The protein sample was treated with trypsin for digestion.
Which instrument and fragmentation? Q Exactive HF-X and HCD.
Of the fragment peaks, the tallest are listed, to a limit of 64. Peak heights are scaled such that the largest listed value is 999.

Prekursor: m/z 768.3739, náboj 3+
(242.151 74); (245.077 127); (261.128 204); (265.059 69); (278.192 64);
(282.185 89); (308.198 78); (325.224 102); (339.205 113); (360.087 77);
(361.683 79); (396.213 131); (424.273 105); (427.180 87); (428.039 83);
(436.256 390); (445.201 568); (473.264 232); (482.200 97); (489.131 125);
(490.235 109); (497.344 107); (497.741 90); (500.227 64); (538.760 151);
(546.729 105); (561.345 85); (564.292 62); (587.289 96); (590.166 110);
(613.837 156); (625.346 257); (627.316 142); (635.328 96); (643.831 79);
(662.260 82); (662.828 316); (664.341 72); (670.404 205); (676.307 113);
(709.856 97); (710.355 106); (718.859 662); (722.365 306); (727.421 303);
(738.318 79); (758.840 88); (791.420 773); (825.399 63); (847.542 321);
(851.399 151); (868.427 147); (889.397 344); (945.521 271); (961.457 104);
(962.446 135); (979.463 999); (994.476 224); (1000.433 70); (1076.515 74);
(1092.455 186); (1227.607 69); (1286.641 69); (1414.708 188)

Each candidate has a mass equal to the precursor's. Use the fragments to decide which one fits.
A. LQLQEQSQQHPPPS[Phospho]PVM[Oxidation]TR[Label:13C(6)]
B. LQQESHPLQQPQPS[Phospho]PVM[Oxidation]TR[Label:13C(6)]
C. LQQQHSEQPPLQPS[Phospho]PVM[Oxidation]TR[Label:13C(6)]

The answer is C. Matched fragment ions of the b and y series: 6 for A, 8 for B and 18 for C.

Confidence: 99%
Peaks accounted for: b8 979.463, y7-H3PO4 791.420, y7²⁺ 445.201, QPPL internal 436.256, y7 889.397, y11²⁺ 662.828, b6 722.365, y5 625.346, b12 1414.708, y11-H3PO4²⁺ 613.837, b9²⁺ 538.760, b7 851.399, b8-NH3 962.446, y7-H3PO4²⁺ 396.213, PLQ internal 339.205, b8²⁺ 490.235, b8-H2O 961.457, QHSE internal 482.200, b5 635.328, b10²⁺ 587.289, y2 282.185, y5-CH4SO 561.345, b6²⁺ 361.683, b11²⁺ 643.831, PPL internal 308.198, b2 242.151, b9 1076.515, y8-NH3 1000.433, b11 1286.641, PS[Phospho] internal 265.059, y8-H2O²⁺ 500.227, y7-CH4SO 825.399